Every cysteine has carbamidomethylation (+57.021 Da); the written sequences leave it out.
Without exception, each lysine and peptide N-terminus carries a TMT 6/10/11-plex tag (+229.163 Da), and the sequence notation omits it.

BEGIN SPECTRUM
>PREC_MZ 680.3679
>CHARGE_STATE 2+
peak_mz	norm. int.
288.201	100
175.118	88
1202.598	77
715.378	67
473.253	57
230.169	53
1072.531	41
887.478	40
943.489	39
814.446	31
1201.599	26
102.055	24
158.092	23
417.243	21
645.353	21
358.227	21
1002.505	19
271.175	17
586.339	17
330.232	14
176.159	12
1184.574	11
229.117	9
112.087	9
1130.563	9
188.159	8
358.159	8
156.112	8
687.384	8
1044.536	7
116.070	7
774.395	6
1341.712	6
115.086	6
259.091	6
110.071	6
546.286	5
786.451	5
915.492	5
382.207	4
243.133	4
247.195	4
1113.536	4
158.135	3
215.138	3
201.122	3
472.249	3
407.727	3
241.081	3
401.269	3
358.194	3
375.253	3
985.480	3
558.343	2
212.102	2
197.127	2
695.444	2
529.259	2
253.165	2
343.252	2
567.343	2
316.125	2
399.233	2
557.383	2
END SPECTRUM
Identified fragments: 102.055 [E immonium], 112.087 [R-NH3 immonium], 158.092 [y1-NH3], 175.118 [y1], 201.122 [internal-DL-CO], 215.138 [internal-LE-CO], 229.117 [internal-DL], 230.169 [whole tag], 241.081 [internal-EE-H2O], 243.133 [internal-LE], 259.091 [internal-EE], 271.175 [y2-NH3], 288.201 [y2], 330.232 [a1], 358.159 [internal-DLE], 358.227 [b1], 399.233 [y3-H2O], 417.243 [y3], 473.253 [b2], 529.259 [y4-NH3], 546.286 [y4], 558.343 [a3], 586.339 [b3], 645.353 [y5], 687.384 [a4], 715.378 [b4], 774.395 [y6], 786.451 [a5], 814.446 [b5], 887.478 [y7], 915.492 [a6], 943.489 [b6], 985.480 [y8-NH3], 1002.505 [y8], 1044.536 [a7], 1072.531 [b7]
Top hit: QDLEVEELR
Reliability: firm
Modifications: only the fixed ones
Chemical formula: C55[13C]4H99N14[15N]O21
Calculated mass: 1358.7244 Da
Error: -2.4 ppm
Explained intensity: 78%
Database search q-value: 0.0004
Protein's organism: Nematostella vectensis
Measured neutral mass: 1358.721 Da
Order taken from the database: none

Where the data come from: Sample organism: Nematostella vectensis. Recorded for this sample: material: decellularized mesoglea (extracellular matrix). Digestion was done with trypsin. Which instrument? Q Exactive.